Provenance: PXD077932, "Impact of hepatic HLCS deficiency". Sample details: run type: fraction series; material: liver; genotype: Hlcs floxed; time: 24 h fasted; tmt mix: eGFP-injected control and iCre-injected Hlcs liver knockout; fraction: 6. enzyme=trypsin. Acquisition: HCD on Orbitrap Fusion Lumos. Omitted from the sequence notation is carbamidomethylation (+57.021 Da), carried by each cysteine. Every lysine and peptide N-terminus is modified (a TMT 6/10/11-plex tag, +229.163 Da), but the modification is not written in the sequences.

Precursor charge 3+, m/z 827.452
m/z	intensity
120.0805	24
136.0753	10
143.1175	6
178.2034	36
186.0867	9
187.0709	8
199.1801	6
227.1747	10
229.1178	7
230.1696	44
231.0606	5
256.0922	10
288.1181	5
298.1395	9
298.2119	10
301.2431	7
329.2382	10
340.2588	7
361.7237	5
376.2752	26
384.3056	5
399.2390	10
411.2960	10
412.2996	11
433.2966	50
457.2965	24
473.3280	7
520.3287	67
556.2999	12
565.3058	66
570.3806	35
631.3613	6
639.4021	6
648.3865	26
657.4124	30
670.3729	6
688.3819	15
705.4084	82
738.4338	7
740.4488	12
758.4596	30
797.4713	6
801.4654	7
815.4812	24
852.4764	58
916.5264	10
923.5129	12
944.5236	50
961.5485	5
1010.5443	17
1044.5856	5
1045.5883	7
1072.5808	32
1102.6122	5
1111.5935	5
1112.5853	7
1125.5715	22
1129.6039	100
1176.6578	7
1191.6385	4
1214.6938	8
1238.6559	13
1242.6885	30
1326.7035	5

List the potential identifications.
VQLSTGEQGIIDSAFGQSGK - firm

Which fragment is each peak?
[(120.0805, "Imm-F"), (186.0867, "internal QG"), (187.0709, "internal GE"), (199.1801, "internal II-CO"), (227.1747, "internal II"), (229.1178, "internal ID"), (230.1696, "intact tag"), (288.1181, "internal TGE"), (301.2431, "a1"), (329.2382, "b1"), (376.2752, "y1"), (433.2966, "y2"), (457.2965, "b2"), (520.3287, "y3"), (570.3806, "b3"), (631.3613, "y4-NH3"), (639.4021, "b4-H2O"), (648.3865, "y4"), (657.4124, "b4"), (688.3819, "y5-NH3"), (705.4084, "y5"), (740.4488, "b5-H2O"), (758.4596, "b5"), (797.4713, "b6-H2O"), (815.4812, "b6"), (852.4764, "y6"), (916.5264, "a7"), (923.5129, "y7"), (944.5236, "b7"), (1010.5443, "y8"), (1044.5856, "a8"), (1072.5808, "b8"), (1111.5935, "b9-H2O"), (1112.5853, "b9-NH3"), (1125.5715, "y9"), (1129.6039, "b9"), (1214.6938, "a10"), (1238.6559, "y10"), (1242.6885, "b10")]

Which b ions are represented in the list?
b1, b2, b3, b4, b5, b6, b7, b8, b9 and b10.

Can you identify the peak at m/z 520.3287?
The annotation at m/z 520.3287 is y3, which stands for the last 3 residues (SGK), charge 1+.

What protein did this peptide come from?
Selenocysteine-specific elongation factor (Eefsec, Q9JHW4), residues 495 to 514.